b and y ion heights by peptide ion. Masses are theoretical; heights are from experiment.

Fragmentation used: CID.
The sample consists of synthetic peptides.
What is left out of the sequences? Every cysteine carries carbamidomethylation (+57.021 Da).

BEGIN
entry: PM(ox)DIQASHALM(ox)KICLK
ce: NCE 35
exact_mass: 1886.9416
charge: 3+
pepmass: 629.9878
1) m=245.0954 i=4 "b2+"
2) m=360.1224 i=3 "b3+"
3) m=420.2275 i=3 "y3+"
4) m=448.7002 i=5 "b8++"
5) m=461.2666 i=1 "y7++"
6) m=473.2065 i=3 "b4+"
7) m=484.2187 i=8 "b9++"
8) m=496.7852 i=3 "y8++"
9) m=533.3116 i=5 "y4+"
10) m=540.7607 i=4 "b10++"
11) m=565.3146 i=7 "y9++"
12) m=601.2650 i=10 "b5+"
13) m=608.8307 i=100 "y10++"
14) m=614.2784 i=7 "b11++"
15) m=644.3492 i=3 "y11++"
16) m=661.4066 i=3 "y5+"
17) m=672.3021 i=3 "b6+"
18) m=678.3259 i=4 "b12++"
19) m=708.3785 i=5 "y12++"
20) m=734.8680 i=4 "b13++"
21) m=759.3342 i=3 "b7+"
22) m=764.9205 i=4 "y13++"
23) m=808.4420 i=9 "y6+"
24) m=814.8833 i=4 "b14++"
25) m=822.4340 i=24 "y14++"
26) m=871.4254 i=6 "b15++"
27) m=896.3931 i=10 "b8+"
28) m=921.5260 i=4 "y7+"
29) m=992.5631 i=3 "y8+"
END

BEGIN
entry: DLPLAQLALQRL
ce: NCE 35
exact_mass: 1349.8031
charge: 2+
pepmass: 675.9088
1) m=288.2030 i=5 "y2+"
2) m=416.2616 i=6 "y3+"
3) m=510.2922 i=4 "b5+"
4) m=529.3456 i=11 "y4+"
5) m=561.8533 i=54 "y10++"
6) m=600.3828 i=8 "y5+"
7) m=610.3615 i=100 "b11++"
8) m=618.3953 i=2 "y11++"
9) m=638.3508 i=3 "b6+"
10) m=713.4669 i=4 "y6+"
11) m=751.4349 i=7 "b7+"
12) m=822.4720 i=12 "b8+"
13) m=841.5254 i=4 "y7+"
14) m=912.5625 i=3 "y8+"
15) m=935.5560 i=8 "b9+"
16) m=1063.6146 i=6 "b10+"
17) m=1122.6993 i=2 "y10+"
END

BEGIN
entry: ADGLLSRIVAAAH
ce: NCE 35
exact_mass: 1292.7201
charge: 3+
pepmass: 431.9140
1) m=156.0768 i=5 "y1+"
2) m=187.0713 i=7 "b2+"
3) m=227.1139 i=1 "y2+"
4) m=234.6319 i=6 "y5++"
5) m=244.0928 i=3 "b3+"
6) m=291.1739 i=3 "y6++"
7) m=298.1510 i=4 "y3+"
8) m=357.1768 i=18 "b4+"
9) m=369.1881 i=32 "y4+"
10) m=412.7405 i=61 "y8++"
11) m=413.7427 i=27 "b8++"
12) m=463.2769 i=12 "b9++"
13) m=468.2565 i=32 "y5+"
14) m=469.2825 i=100 "y9++"
15) m=470.2609 i=63 "b5+"
16) m=498.7955 i=4 "b10++"
17) m=525.8246 i=13 "y10++"
18) m=534.3140 i=2 "b11++"
19) m=554.3353 i=51 "y11++"
20) m=557.2930 i=12 "b6+"
21) m=569.8326 i=2 "b12++"
22) m=581.3406 i=5 "y6+"
23) m=611.8488 i=5 "y12++"
24) m=713.3940 i=4 "b7+"
25) m=826.4781 i=3 "b8+"
END

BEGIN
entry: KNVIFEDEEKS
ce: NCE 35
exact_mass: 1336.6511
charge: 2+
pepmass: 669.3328
1) m=234.1448 i=3 "y2+"
2) m=243.1452 i=2 "b2+"
3) m=342.2136 i=4 "b3+"
4) m=363.1874 i=6 "y3+"
5) m=455.2976 i=15 "b4+"
6) m=492.2300 i=7 "y4+"
7) m=552.7640 i=4 "b9++"
8) m=602.3661 i=21 "b5+"
9) m=605.2853 i=3 "y10++"
10) m=607.2570 i=34 "y5+"
11) m=616.8115 i=100 "b10++"
12) m=731.4086 i=9 "b6+"
13) m=736.2996 i=7 "y6+"
14) m=846.4356 i=16 "b7+"
15) m=883.3680 i=26 "y7+"
16) m=975.4782 i=16 "b8+"
17) m=996.4520 i=14 "y8+"
18) m=1095.5204 i=11 "y9+"
19) m=1104.5208 i=39 "b9+"
20) m=1209.5634 i=26 "y10+"
END

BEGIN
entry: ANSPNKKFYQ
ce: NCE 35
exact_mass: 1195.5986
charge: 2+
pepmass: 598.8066
1) m=186.0873 i=6 "b2+"
2) m=273.1194 i=6 "b3+"
3) m=306.6586 i=4 "b6++"
4) m=310.1397 i=25 "y2+"
5) m=414.2242 i=3 "y6++"
6) m=444.2403 i=2 "b8++"
7) m=457.2082 i=5 "y3+"
8) m=462.7505 i=36 "y7++"
9) m=484.2150 i=5 "b5+"
10) m=506.2665 i=100 "y8++"
11) m=525.7720 i=28 "b9++"
12) m=563.2880 i=14 "y9++"
13) m=585.3031 i=18 "y4+"
14) m=612.3100 i=3 "b6+"
15) m=713.3981 i=4 "y5+"
16) m=740.4050 i=17 "b7+"
17) m=827.4410 i=3 "y6+"
18) m=887.4734 i=19 "b8+"
19) m=924.4938 i=27 "y7+"
20) m=1011.5258 i=7 "y8+"
21) m=1050.5367 i=30 "b9+"
END

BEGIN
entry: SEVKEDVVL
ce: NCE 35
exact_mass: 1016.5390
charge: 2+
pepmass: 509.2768
1) m=217.0819 i=8 "b2+"
2) m=231.1703 i=17 "y2+"
3) m=316.1503 i=3 "b3+"
4) m=394.1953 i=7 "b7++"
5) m=444.2453 i=100 "b4+"
6) m=445.2657 i=2 "y4+"
7) m=573.2878 i=1 "b5+"
8) m=574.3083 i=1 "y5+"
9) m=688.3148 i=1 "b6+"
10) m=702.4033 i=6 "y6+"
11) m=787.3832 i=74 "b7+"
12) m=801.4716 i=16 "y7+"
13) m=886.4517 i=79 "b8+"
END

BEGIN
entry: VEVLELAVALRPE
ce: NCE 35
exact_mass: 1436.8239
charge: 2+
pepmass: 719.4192
1) m=245.1132 i=37 "y2+"
2) m=401.2143 i=20 "y3+"
3) m=441.2708 i=2 "b4+"
4) m=514.2984 i=11 "y4+"
5) m=570.3134 i=2 "b5+"
6) m=585.3355 i=10 "y5+"
7) m=597.3663 i=57 "b11++"
8) m=605.3637 i=1 "y11++"
9) m=645.8926 i=9 "b12++"
10) m=669.8850 i=2 "y12++"
11) m=683.3974 i=5 "b6+"
12) m=684.4039 i=6 "y6+"
13) m=754.4345 i=5 "b7+"
14) m=755.4410 i=4 "y7+"
15) m=853.5029 i=9 "b8+"
16) m=868.5251 i=2 "y8+"
17) m=924.5400 i=12 "b9+"
18) m=997.5677 i=1 "y9+"
19) m=1037.6241 i=24 "b10+"
20) m=1193.7252 i=100 "b11+"
END

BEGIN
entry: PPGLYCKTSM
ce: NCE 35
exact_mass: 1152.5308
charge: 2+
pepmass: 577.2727
1) m=195.1128 i=3 "b2+"
2) m=237.0903 i=16 "y2+"
3) m=252.1343 i=2 "b3+"
4) m=313.6355 i=3 "y5++"
5) m=338.1380 i=7 "y3+"
6) m=365.2183 i=8 "b4+"
7) m=395.1671 i=2 "y6++"
8) m=408.7073 i=2 "b7++"
9) m=459.2311 i=26 "b8++"
10) m=466.2330 i=7 "y4+"
11) m=480.2199 i=6 "y8++"
12) m=502.7471 i=36 "b9++"
13) m=528.2817 i=100 "b5+"
14) m=626.2637 i=8 "y5+"
15) m=688.3123 i=16 "b6+"
16) m=789.3270 i=12 "y6+"
17) m=816.4073 i=60 "b7+"
18) m=902.4110 i=3 "y7+"
19) m=917.4550 i=10 "b8+"
20) m=959.4325 i=10 "y8+"
21) m=1004.4870 i=2 "b9+"
22) m=1056.4852 i=14 "y9+"
END

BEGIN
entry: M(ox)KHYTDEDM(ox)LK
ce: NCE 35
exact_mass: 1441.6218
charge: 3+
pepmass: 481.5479
1) m=260.1969 i=5 "y2+"
2) m=276.1376 i=16 "b2+"
3) m=288.6336 i=11 "b4++"
4) m=339.1574 i=47 "b5++"
5) m=383.6680 i=5 "y6++"
6) m=396.6709 i=58 "b6++"
7) m=407.2323 i=32 "y3+"
8) m=413.1966 i=32 "b3+"
9) m=434.1919 i=21 "y7++"
10) m=515.7235 i=16 "y8++"
11) m=518.7056 i=42 "b8++"
12) m=522.2592 i=42 "y4+"
13) m=576.2599 i=21 "b4+"
14) m=584.2530 i=26 "y9++"
15) m=592.2233 i=11 "b9++"
16) m=648.7654 i=21 "b10++"
17) m=651.3018 i=74 "y5+"
18) m=677.3076 i=5 "b5+"
19) m=766.3287 i=100 "y6+"
20) m=867.3764 i=32 "y7+"
21) m=1030.4397 i=5 "y8+"
END

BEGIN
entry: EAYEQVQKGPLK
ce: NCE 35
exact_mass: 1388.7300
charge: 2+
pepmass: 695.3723
1) m=201.0870 i=2 "b2+"
2) m=260.1969 i=2 "y2+"
3) m=357.2496 i=19 "y3+"
4) m=364.1503 i=6 "b3+"
5) m=414.2711 i=74 "y4+"
6) m=449.2794 i=11 "y8++"
7) m=493.1929 i=11 "b4+"
8) m=513.8007 i=13 "y9++"
9) m=542.3661 i=40 "y5+"
10) m=565.7775 i=2 "b10++"
11) m=595.3324 i=100 "y10++"
12) m=621.2515 i=12 "b5+"
13) m=622.3195 i=5 "b11++"
14) m=630.8510 i=45 "y11++"
15) m=670.4246 i=53 "y6+"
16) m=720.3199 i=16 "b6+"
17) m=769.4930 i=54 "y7+"
18) m=848.3785 i=9 "b7+"
19) m=897.5516 i=53 "y8+"
20) m=976.4734 i=7 "b8+"
21) m=1026.5942 i=30 "y9+"
22) m=1033.4949 i=12 "b9+"
23) m=1189.6576 i=10 "y10+"
24) m=1243.6317 i=18 "b11+"
END